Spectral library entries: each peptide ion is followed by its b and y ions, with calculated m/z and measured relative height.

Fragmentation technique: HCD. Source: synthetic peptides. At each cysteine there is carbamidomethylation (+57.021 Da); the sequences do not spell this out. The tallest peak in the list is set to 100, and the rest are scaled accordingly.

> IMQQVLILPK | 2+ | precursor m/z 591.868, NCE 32
BEGIN PEAKS
147.113 <10> [y1]
244.166 <100> [y2]
245.132 <21> [b2]
292.213 <1> [y5^2+]
341.747 <1> [y6^2+]
357.250 <53> [y3]
373.190 <10> [b3]
405.776 <1> [y7^2+]
469.805 <4> [y8^2+]
470.334 <17> [y4]
501.249 <6> [b4]
535.326 <4> [y9^2+]
583.418 <25> [y5]
600.317 <10> [b5]
682.486 <24> [y6]
713.401 <11> [b6]
810.545 <29> [y7]
826.486 <5> [b7]
938.603 <31> [y8]
1069.644 <10> [y9]
END PEAKS

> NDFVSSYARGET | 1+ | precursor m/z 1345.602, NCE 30
BEGIN PEAKS
230.077 <4> [b2]
377.146 <20> [b3]
462.231 <4> [y4]
476.214 <9> [b4]
533.268 <4> [y5]
563.246 <3> [b5]
696.331 <4> [y6]
783.363 <5> [y7]
870.395 <4> [y8]
884.378 <3> [b8]
969.464 <3> [y9]
1040.480 <15> [b9]
1097.501 <2> [b10]
1116.532 <100> [y10]
1226.544 <21> [b11]
1231.559 <2> [y11]
END PEAKS

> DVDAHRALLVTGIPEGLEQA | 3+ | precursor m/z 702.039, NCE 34
BEGIN PEAKS
215.103 <17> [b2]
218.114 <23> [y2]
330.130 <17> [b3]
347.156 <4> [y3]
383.186 <9> [b7^2+]
439.728 <22> [b8^2+]
496.270 <37> [b9^2+]
545.804 <23> [b10^2+]
596.328 <16> [b11^2+]
624.838 <100> [b12^2+]
681.380 <40> [b13^2+]
729.907 <5> [b14^2+]
743.357 <13> [y7]
822.939 <15> [b16^2+]
878.448 <10> [b8]
879.481 <6> [b17^2+]
991.532 <12> [b9]
1090.600 <14> [b10]
1248.670 <18> [b12]
1361.754 <32> [b13]
END PEAKS

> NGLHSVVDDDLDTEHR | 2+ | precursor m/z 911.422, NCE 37
BEGIN PEAKS
172.072 <29> [b2]
175.119 <67> [y1]
285.156 <25> [b3]
312.178 <100> [y2]
422.215 <50> [b4]
509.247 <34> [b5]
542.268 <90> [y4]
770.379 <62> [y6]
885.406 <43> [y7]
1000.433 <51> [y8]
1115.460 <38> [y9]
1214.528 <69> [y10]
1313.597 <51> [y11]
1400.629 <94> [y12]
END PEAKS